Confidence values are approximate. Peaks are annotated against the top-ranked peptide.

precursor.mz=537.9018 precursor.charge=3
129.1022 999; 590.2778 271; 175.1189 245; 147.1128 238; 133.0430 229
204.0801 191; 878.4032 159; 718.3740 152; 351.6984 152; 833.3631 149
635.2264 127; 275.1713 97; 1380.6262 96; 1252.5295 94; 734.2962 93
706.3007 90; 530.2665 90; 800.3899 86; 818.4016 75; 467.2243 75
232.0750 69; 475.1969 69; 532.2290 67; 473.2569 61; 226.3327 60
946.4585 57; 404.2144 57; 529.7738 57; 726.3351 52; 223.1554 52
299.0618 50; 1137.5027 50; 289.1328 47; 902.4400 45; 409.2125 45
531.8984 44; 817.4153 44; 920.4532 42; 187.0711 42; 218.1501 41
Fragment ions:
129.1022	y1-H2O
590.2778	y6
147.1128	y1
133.0430	a1
204.0801	a2
878.4032	y8
718.3740	y7
635.2264	b5
275.1713	y3
1380.6262	y12
1252.5295	y11
734.2962	b6
706.3007	a6
232.0750	b2
475.1969	b4
532.2290	p-NH3+++
404.2144	y4
726.3351	y13++
1137.5027	y10
289.1328	C(+57.02)K internal
531.8984	p-H2O+++
187.0711	GE internal
218.1501	y2
Peptide matches:
1. C(+57.02)AKDC(+57.02)VC(+57.02)KGEEGAK: secure, 99%
Molecular formula: C62H106N20O24S3
Mass error: -0.9 ppm
Intensity explained: 71%
Bonds covered: 12 of 13
Organism: Rattus norvegicus
Observed mass: 1610.684 Da
Order not shown by the fragments: G9-E10

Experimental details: The sample comes from Rattus norvegicus. The study asks how androgen deprivation by orchiectomy changes the visual cortex proteome of male Brown Norway rats. It also tests whether brain-targeted estradiol delivery from DHED prodrug eye drops reverses these changes. The discovery comparison is intact (naive) versus orchiectomized rats, n=5 each; a second set compares orchiectomized rats given DHED or vehicle eye drops for 21 days. Experimental condition: strain: Brown Norway; material: visual cortex. Digestion: trypsin. The instrument in this experiment was Orbitrap Exploris 480.